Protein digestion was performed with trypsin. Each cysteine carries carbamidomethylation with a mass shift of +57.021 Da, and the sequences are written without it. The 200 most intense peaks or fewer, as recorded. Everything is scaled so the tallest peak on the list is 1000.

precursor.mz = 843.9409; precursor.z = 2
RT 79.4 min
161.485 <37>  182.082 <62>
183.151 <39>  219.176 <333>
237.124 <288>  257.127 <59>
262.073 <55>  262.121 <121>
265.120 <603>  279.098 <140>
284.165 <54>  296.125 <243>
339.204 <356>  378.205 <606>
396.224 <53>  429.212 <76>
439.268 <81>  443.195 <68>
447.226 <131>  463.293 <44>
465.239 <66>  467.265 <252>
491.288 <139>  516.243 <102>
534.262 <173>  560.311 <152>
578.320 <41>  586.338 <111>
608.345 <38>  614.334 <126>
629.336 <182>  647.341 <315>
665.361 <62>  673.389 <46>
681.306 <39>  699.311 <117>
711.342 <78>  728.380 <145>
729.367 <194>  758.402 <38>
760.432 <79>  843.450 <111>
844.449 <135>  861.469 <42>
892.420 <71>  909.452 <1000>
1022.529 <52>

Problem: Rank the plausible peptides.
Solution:
  TYLISSIPLQGAFNY | 0.99

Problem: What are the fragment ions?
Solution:
ion	m/z
y1	182.082
a2	237.124
int. QGA	257.127
int. FN	262.121
b2	265.120
y2-NH3	279.098
y2	296.125
int. PLQ	339.204
b3	378.205
int. PLQG	396.224
y3	443.195
a4	463.293
int. PLQGA	467.265
b4	491.288
b5-H2O	560.311
b5	578.320
int. PLQGAF	614.334
b6-H2O	647.341
b6	665.361
y6	699.311
b7-H2O	760.432
y8-NH3	892.420
y8	909.452
y9	1022.529